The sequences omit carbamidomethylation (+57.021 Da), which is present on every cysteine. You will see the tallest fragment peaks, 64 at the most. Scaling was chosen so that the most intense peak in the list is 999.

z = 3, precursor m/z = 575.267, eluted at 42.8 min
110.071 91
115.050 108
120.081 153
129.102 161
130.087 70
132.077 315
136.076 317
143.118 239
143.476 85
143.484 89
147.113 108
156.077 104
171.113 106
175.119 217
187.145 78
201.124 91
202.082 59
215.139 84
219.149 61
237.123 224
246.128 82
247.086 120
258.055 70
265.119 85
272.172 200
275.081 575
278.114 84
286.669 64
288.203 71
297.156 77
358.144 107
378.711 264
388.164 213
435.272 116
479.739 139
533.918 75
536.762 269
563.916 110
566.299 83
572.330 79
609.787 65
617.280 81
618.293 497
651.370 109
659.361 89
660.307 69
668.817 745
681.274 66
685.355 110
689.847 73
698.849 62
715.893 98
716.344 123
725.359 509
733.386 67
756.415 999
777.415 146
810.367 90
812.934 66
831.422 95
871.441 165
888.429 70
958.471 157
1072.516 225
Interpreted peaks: 175.119: y1, 288.203: y2, 435.272: y3, 572.330: y4, 286.669: y4++, 659.361: y5, 756.415: y6, 378.711: y6++, 871.441: y7, 958.471: y8, 479.739: y8++, 1072.516: y9, 536.762: y9++, 618.293: y10++, 668.817: y11++, 725.359: y12++, 275.081: b2, 388.164: b3, 660.307: y11-NH3++, 258.055: b2-NH3, 247.086: a2, 187.145: int(LT-CO), 202.082: int(NS), 215.139: int(LT), 237.123: int(TY-CO), 265.119: int(TY), 278.114: int(YN), 110.071: immonium H, 120.081: immonium F, 136.076: immonium Y
Call: NCLTYNSDPSHFLR
Assignment confidence: 99%
Elemental formula: C74H110N22O24S | Calculated mass: 1722.7784 Da | Matched intensity: 66% | Bonds covered: 12 of 13 | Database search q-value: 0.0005 | Precursor neutral mass: 1722.779 Da | Residues the ladder does not order: N1-C2

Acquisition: Digest: trypsin. MS/MS acquired on Orbitrap Ascend.